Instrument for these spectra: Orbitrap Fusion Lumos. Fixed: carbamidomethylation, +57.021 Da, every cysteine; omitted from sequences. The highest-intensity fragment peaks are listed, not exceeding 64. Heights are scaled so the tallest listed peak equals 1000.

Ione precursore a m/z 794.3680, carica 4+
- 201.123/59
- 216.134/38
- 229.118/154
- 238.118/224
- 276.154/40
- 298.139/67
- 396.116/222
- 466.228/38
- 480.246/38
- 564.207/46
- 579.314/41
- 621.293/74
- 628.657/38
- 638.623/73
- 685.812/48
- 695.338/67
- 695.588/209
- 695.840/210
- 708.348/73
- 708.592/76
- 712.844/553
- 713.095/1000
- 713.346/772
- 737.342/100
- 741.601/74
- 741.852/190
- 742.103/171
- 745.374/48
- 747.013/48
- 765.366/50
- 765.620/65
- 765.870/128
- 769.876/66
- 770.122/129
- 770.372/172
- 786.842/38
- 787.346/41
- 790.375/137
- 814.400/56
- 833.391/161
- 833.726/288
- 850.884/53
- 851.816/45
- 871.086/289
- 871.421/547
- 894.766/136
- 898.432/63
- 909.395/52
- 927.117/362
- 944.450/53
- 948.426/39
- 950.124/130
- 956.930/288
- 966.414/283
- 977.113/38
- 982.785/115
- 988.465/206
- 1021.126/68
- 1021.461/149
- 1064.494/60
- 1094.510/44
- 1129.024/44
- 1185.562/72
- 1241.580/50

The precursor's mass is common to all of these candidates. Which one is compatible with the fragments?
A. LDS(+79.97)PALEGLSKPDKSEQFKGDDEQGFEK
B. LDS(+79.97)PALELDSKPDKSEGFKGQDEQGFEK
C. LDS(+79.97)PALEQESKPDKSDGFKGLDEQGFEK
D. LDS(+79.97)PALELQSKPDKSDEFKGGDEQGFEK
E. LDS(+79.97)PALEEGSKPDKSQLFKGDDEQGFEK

Option D: LDS(+79.97)PALELQSKPDKSDEFKGGDEQGFEK. Per candidate, the matched b and y ions number 13 for A, 14 for B, 13 for C, 23 for D and 14 for E.

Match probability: 99%
Fragment matches: 201.123 a2; 229.118 b2; 276.154 y2; 298.139 b3-H3PO4; 396.116 b3; 466.228 b5-H3PO4; 480.246 y4; 564.207 b5; 579.314 b6-H3PO4; 621.293 y11 2+; 685.812 y12 2+; 695.588 y25 4+; 695.840 y25 4+ M+1; 708.348 b7-H3PO4; 737.342 y6; 769.876 p-H3PO4 4+; 770.122 p-H3PO4 4+ M+1; 770.372 p-H3PO4 4+ M+2; 786.842 y14 2+; 787.346 y14 2+ M+1; 790.375 y21 3+; 833.391 y22 3+; 833.726 y22 3+ M+1; 850.884 y15 2+; 871.086 y23 3+; 871.421 y23 3+ M+1; 894.766 y24 3+; 909.395 y8; 927.117 y25 3+; 956.930 y17 2+; 966.414 y9; 982.785 y26 3+; 1021.126 y27 3+; 1021.461 y27 3+ M+1; 1064.494 y19 2+; 1094.510 y10; 1241.580 y11